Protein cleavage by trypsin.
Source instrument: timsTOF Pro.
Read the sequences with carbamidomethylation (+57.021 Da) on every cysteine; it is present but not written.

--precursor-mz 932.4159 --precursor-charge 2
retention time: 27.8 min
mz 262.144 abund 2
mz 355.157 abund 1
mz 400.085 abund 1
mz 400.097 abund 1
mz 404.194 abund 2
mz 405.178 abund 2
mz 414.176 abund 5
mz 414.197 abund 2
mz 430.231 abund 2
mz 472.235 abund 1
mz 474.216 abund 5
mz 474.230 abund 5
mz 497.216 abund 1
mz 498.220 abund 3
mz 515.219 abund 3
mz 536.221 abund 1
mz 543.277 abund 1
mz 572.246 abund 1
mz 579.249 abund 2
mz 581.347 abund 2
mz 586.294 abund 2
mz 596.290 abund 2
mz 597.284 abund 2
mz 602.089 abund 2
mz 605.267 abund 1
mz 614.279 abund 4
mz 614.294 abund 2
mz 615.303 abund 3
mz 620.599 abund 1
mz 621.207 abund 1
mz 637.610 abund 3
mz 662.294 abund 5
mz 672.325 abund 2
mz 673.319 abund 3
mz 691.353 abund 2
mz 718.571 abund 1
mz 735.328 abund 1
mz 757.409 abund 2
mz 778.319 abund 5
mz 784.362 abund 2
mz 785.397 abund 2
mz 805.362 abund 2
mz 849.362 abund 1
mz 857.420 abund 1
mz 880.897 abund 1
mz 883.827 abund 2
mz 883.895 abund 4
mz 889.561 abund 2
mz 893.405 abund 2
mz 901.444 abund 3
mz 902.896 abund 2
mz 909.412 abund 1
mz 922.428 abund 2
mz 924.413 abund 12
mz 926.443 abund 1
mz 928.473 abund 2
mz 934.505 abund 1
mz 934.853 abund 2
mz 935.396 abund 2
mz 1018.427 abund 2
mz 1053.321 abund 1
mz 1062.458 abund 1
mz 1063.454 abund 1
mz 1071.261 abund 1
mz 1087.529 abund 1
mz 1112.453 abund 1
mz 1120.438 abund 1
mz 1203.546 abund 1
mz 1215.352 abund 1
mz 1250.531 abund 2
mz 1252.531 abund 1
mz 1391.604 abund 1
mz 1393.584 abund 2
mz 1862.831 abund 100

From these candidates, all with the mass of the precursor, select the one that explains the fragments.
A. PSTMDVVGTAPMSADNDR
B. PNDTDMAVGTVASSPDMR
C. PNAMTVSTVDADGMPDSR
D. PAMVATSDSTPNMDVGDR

The answer is PNAMTVSTVDADGMPDSR, option C.

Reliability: 99%
Fragment annotation:
414.176 → b_4
474.230 → y_4
497.216 → b_5-H2O
515.219 → b_5
596.290 → b_6-H2O
605.267 → y_5
614.294 → b_6
662.294 → y_6
784.362 → b_8-H2O
883.895 → y_17++
901.444 → b_9
1062.458 → y_10
1063.454 → y_10 13C
1087.529 → b_11
1250.531 → y_12